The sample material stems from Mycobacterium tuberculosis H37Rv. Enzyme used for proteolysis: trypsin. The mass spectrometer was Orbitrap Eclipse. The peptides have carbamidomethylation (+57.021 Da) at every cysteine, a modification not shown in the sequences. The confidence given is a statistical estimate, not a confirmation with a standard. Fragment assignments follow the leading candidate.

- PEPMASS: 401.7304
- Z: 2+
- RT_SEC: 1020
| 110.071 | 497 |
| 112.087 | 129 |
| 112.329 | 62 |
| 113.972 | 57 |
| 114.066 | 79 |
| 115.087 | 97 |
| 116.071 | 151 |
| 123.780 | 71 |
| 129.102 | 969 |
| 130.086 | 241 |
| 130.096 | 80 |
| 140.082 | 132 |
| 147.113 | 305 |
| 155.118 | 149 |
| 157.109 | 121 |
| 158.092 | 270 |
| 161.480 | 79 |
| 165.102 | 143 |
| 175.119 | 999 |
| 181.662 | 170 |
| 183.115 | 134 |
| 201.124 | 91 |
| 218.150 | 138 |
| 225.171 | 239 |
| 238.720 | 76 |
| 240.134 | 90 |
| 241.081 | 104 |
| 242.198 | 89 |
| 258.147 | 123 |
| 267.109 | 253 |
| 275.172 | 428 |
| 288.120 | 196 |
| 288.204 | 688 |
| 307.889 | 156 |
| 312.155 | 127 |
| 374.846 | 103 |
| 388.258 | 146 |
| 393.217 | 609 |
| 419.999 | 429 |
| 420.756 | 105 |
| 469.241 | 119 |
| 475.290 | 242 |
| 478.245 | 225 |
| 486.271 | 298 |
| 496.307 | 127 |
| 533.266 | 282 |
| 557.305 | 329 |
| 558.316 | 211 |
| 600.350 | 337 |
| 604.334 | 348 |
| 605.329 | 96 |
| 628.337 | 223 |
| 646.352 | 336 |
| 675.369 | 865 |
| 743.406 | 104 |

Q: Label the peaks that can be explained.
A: {"y1 +R": 175.119, "y5": 533.266, "y6 +L": 646.352, "b4": 486.271, "b5 +A": 557.305, "b6 +A": 628.337, "y1-H2O": 157.109, "y1-NH3": 158.092, "b4-NH3": 469.241, "a2": 242.198, "a6": 600.350, "p-NH3++": 393.217, "SEA internal": 288.120, "imm(R-NH3)": 112.087}

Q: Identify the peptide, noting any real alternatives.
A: RLSEAAR
Est. probability: 98%
Next best: none

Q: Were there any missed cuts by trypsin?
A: Count: 1. Location: after R1.

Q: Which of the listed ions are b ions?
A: b4, b5 and b6.

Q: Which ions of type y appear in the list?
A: y1, y5 and y6.